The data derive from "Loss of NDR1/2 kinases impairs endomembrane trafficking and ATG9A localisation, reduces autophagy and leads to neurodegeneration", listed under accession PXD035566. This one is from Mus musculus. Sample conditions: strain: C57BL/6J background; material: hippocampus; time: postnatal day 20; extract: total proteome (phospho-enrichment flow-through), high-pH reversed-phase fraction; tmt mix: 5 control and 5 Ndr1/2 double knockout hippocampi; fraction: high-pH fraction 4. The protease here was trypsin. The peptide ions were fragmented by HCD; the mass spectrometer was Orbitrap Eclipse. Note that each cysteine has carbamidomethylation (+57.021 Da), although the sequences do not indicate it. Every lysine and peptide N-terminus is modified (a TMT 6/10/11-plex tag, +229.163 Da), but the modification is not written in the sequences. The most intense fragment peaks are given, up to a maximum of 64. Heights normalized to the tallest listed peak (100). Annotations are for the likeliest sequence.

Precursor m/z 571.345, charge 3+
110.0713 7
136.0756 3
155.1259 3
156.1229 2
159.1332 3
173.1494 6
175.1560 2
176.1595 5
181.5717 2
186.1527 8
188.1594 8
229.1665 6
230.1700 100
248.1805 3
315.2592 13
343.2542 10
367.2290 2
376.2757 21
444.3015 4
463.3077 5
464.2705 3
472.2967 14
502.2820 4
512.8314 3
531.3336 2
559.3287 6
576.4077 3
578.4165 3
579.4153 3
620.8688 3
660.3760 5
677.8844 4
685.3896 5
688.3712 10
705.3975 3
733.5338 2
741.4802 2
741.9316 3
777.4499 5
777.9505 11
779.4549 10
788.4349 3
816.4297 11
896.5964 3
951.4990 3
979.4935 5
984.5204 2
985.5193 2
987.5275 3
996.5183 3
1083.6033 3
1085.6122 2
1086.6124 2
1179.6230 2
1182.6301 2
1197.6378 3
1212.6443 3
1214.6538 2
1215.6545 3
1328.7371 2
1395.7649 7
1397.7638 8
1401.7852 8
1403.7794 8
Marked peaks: whole tag (230.1700), y1 (376.2757), b2 (472.2967), a1 (315.2592), b5 (816.4297), b1 (343.2542), b4 (688.3712), b3 (559.3287), a4 (660.3760), b6 (979.4935), y7++ (685.3896), a2 (444.3015), immonium Y (136.0756), y6++ (620.8688), a5 (788.4349), y3 (896.5964), y4++ (512.8314), a6 (951.4990), a3 (531.3336), y2 (733.5338)
Likeliest peptide: IESEQYKK - 99%
Chemical formula: C69[13C]12H133N14[15N]3O22 | Bond coverage: 7 of 7 | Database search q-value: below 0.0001 | Taxon: Mus musculus | Precursor neutral mass: 1711.013 Da | Order not fixed by the main ion series: none